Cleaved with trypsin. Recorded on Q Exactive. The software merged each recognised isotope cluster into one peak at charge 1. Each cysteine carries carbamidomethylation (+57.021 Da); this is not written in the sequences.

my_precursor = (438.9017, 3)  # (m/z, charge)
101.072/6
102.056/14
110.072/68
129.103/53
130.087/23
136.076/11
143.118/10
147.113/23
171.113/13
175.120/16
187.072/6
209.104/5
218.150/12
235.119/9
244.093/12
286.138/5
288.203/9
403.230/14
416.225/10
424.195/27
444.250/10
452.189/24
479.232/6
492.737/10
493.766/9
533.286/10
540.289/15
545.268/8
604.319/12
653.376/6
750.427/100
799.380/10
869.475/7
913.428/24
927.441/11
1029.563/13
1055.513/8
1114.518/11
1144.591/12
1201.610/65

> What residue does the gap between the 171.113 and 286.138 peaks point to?
That is a gap of 115.025, so it matches aspartate (D) (residue mass 115.027).

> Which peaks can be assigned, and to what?
m/z 147.113: y1 +K
m/z 218.150: y2 +A
m/z 403.230: y4 +NA
m/z 540.289: y5 +H
m/z 653.376: y6 +L
m/z 750.427: y7 +P
m/z 444.250: y8²⁺ +H
m/z 1029.563: y10 +AA
m/z 1144.591: y11 +D
m/z 1201.610: y12 +G
m/z 171.113: b2 +LG
m/z 286.138: b3 +D
m/z 129.103: y1-H2O
m/z 130.087: y1-NH3
m/z 143.118: a2
m/z 187.072: internal DA
m/z 209.104: internal AH
m/z 235.119: internal HP
m/z 244.093: internal GDA
m/z 533.286: internal PLHNA
m/z 604.319: internal PLHNAA
m/z 110.072: imm H

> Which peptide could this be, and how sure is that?
LGDAAHPLHNAAK, very high, 99%